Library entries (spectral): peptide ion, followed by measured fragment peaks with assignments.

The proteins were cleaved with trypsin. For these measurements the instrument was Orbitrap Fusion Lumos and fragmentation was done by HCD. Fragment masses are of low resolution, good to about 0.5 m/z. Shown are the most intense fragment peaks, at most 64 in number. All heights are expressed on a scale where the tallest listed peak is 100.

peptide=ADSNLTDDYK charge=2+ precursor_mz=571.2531
159.1 19 a2
175.2 8
185.2 16
187.2 33 b2
202.2 15
209.2 10
255.3 6
256.2 6 b3-H2O
273.2 7
274.2 12 b3
299.2 6
301.2 7
310.3 49 y2
311.2 10
325.3 9
332.2 11
338.2 13
354.2 6
370.2 10 b4-H2O
371.2 13 b4-NH3
372.2 8
387.4 7
388.3 6 b4
402.3 17
409.3 6
412.6 10
413.3 6
425.3 20 y3
426.3 7 y3 M+1
438.3 7
455.5 6
456.3 10
478.3 10 y8 2+
501.4 11 b5
502.4 7
509.3 10
524.3 7
540.3 34 y4
541.3 11 y4 M+1
562.9 87
589.4 26
641.4 100 y5
642.4 37 y5 M+1
651.5 7
717.4 18 b7
736.4 6 y6-H2O
754.4 53 y6
755.4 20 y6 M+1
788.5 10
789.4 6
851.4 13 y7-NH3
868.5 26 y7
869.4 14 y7 M+1
886.5 11
887.5 7
917.5 17
929.5 6
938.5 14 y8-NH3
955.4 53 y8
956.4 28 y8 M+1
1053.5 6 y9-NH3
1070.5 14 y9
1071.5 8 y9 M+1
1081.4 6
Reliability: 99%

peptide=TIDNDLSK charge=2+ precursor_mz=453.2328
156.9 2
169.1 4
170.1 3
187.1 71 a2
188.1 7
197.0 2
212.1 2
215.1 6 b2
216.1 3
230.1 2
234.1 11 y2
240.2 3
268.1 5
277.1 3
280.1 2
286.3 3
322.2 2
323.7 6
328.1 2
329.9 2
343.3 2
345.2 16
346.0 3
347.2 8 y3
348.2 3
357.2 3
359.5 2
361.3 2
373.0 3
387.2 3
389.4 3
399.4 3
400.3 5
402.7 3
408.6 2
430.3 3
432.2 2
435.4 4
444.5 3
449.3 6
450.5 4
458.4 4
462.2 2 y4
545.1 2
576.4 7 y5
577.3 3 y5 M+1
619.4 9
647.4 2
656.3 2
660.5 2
661.3 4
673.3 4 y6-H2O
674.5 3
691.4 100 y6
692.4 32 y6 M+1
693.3 3
694.4 2
718.5 2
744.4 3
790.5 2
804.5 8 y7
805.5 4 y7 M+1
807.3 4
809.4 4
Reliability: 99%

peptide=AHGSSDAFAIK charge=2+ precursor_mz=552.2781
166.3 7
173.3 9
181.3 20 a2
185.3 6
192.3 18
201.3 7
202.3 10
209.3 70 b2
210.3 6
260.4 14 y2
262.3 11
266.2 9 b3
331.4 20 y3
332.3 6
387.4 6
422.9 6
430.4 7
443.5 6
478.4 9 y4
479.3 7
479.9 8
507.7 7
508.6 11
509.4 6
516.8 48 y10 2+
517.5 36
520.4 6
522.3 19
534.8 53
535.4 36
543.6 37 prec-H2O 2+
544.5 12
549.5 13 y5
555.4 8 b6
561.3 7
591.4 6
618.4 7
626.4 15 b7
636.4 10
674.4 12
675.4 9
751.5 9 y7
756.4 6 b8-NH3
759.5 6
773.4 37 b8
774.4 19 b8 M+1
790.4 7
809.4 10
838.6 11 y8
839.6 6 y8 M+1
844.5 33 b9
845.4 17 b9 M+1
846.5 6
861.5 6
885.5 6
886.5 6
895.6 100 y9
896.5 54 y9 M+1
902.5 16
903.5 16
904.5 7
957.5 25 b10
958.4 16 b10 M+1
975.5 11
Reliability: 99%

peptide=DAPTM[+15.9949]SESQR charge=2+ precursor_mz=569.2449
159.1 7 a2
171.1 4
175.1 4
187.0 5 b2
199.1 4
213.1 3
215.1 4
227.0 3
260.2 3
328.2 3
346.2 3
352.2 5
355.2 7
390.3 5 y3
395.3 3
427.6 3
428.3 4
432.8 6
444.4 17
453.4 4
462.4 11
466.3 4
467.5 16 y8-H2O 2+
476.5 100 y8 2+
489.4 3
494.3 3
496.3 6
505.4 3
507.3 3
512.0 6
516.0 4
517.0 4
519.3 5 y4
528.5 3
529.6 4
537.5 4
541.3 4
551.4 12
552.3 4
559.6 3
560.5 9 prec-H2O 2+
561.2 3
562.3 3
606.4 15 y5
607.4 4 y5 M+1
649.4 7
650.3 3
689.3 7
691.4 3
753.3 15 y6
754.4 5 y6 M+1
786.5 11
787.3 4
790.4 6
800.4 6
817.4 4 b8-H2O
836.3 3 y7-H2O
854.4 18 y7
855.4 7 y7 M+1
864.4 5
887.5 6
888.5 3
951.5 9 y8
952.5 6 y8 M+1
Reliability: 99%

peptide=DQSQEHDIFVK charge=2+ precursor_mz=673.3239
226.2 16 b2-H2O
227.1 22 b2-NH3
228.1 16
244.1 68 b2
246.2 51 y2
301.3 15
313.1 15 b3-H2O
314.2 13
331.1 20 b3
360.3 16
393.2 18 y3
413.2 19
414.3 14
429.3 13
434.2 17
463.2 16
477.3 13
499.4 16
506.5 35 y4
515.3 14
525.5 26
542.5 17
543.4 25
552.0 70 y9 2+
563.9 22
588.3 14 b5
597.3 13
598.4 17
607.0 56
607.9 25
612.5 35
621.5 37 y5
633.8 30
655.5 20
656.3 27
664.8 57
675.4 13
697.4 14 a6
710.4 20
725.3 29 b6
758.4 51 y6
759.5 17 y6 M+1
822.3 14 b7-H2O
840.4 52 b7
841.3 13 b7 M+1
857.4 17
869.4 13
887.5 52 y7
888.5 29 y7 M+1
925.4 18 a8
953.4 67 b8
954.4 31 b8 M+1
956.5 22
957.6 14
998.6 14 y8-NH3
1015.6 25 y8
1016.5 14 y8 M+1
1084.6 13 y9-H2O
1100.5 63 b9
1101.4 46 b9 M+1
1102.6 100 y9
1103.6 50 y9 M+1
1199.5 29 b10
1200.6 15 b10 M+1
Reliability: 99%